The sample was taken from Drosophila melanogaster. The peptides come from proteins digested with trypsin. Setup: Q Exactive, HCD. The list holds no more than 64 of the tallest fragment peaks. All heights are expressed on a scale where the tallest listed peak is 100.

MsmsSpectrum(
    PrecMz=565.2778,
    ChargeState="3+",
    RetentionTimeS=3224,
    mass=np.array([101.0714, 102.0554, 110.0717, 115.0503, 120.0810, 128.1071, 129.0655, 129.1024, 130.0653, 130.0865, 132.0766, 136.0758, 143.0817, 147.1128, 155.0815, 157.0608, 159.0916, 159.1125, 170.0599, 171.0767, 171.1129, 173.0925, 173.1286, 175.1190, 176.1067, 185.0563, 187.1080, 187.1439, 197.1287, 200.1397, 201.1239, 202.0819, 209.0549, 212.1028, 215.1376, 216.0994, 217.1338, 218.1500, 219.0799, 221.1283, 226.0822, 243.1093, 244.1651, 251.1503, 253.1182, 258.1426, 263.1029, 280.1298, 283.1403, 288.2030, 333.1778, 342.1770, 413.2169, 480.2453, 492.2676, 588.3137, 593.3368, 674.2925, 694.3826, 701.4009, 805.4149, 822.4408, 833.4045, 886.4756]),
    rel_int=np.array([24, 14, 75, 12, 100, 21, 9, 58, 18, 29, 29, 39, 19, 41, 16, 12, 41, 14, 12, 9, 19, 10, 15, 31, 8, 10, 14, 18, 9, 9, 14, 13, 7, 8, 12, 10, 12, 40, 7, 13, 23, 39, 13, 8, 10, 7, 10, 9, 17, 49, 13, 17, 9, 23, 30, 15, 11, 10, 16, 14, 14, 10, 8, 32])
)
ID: NQVAM(+15.99)NPTQTIFDAK
P(correct): 0.99
Could also be: none in contention
Chemical formula: C72H116N20O25S | Theoretical neutral mass: 1692.8141 Da | Share of listed intensity explained: 39% | Protein's organism: Drosophila melanogaster | Precursor neutral mass: 1692.812 Da | Order not shown by the fragments: N1-Q2, M5-N6, P7-T8
Explained peaks: immonium Q at 101.0714, immonium F at 120.0810, y1-18 at 129.1024, y1-17 at 130.0865, y1 at 147.1128, y2-18 at 200.1397, y2-17 at 201.1239, y2 at 218.1500, b2-17 at 226.0822, b2 at 243.1093, y3 at 333.1778, b3 at 342.1770, b4 at 413.2169, y4 at 480.2453, y5 at 593.3368, b6 at 674.2925, y6 at 694.3826, y7-17 at 805.4149, y7 at 822.4408